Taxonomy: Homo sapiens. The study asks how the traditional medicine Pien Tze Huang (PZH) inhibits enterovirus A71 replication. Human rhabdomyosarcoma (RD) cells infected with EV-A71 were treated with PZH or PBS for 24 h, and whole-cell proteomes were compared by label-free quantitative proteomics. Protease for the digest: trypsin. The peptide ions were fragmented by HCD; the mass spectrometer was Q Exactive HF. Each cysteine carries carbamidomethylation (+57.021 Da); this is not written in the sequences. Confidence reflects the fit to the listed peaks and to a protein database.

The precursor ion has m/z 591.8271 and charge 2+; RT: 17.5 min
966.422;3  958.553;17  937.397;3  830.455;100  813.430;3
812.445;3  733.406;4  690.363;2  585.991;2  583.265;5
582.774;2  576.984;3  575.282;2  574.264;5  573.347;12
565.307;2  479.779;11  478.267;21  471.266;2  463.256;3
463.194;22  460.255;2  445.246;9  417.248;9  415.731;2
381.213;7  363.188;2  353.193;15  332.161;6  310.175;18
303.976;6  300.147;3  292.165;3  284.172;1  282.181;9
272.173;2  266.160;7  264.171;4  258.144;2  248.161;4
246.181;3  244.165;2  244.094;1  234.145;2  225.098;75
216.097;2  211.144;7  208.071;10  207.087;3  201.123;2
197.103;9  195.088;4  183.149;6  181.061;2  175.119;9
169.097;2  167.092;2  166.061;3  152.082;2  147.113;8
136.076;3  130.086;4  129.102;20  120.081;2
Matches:
  SHKPSGLVMAR | 0.70
  none of these | 0.30
Measured neutral mass: 1181.640 Da
Explained peaks: 175.12 -> y1; 197.10 -> a2; 207.09 -> b2-H2O; 225.10 -> b2; 258.14 -> internal SGL; 266.16 -> internal HK; 353.19 -> b3; 415.73 -> y8(2+); 471.27 -> y9-NH3(2+); 479.78 -> y9(2+); 690.36 -> b7-NH3; 733.41 -> y7; 812.45 -> y8-H2O; 813.43 -> y8-NH3; 830.46 -> y8; 958.55 -> y9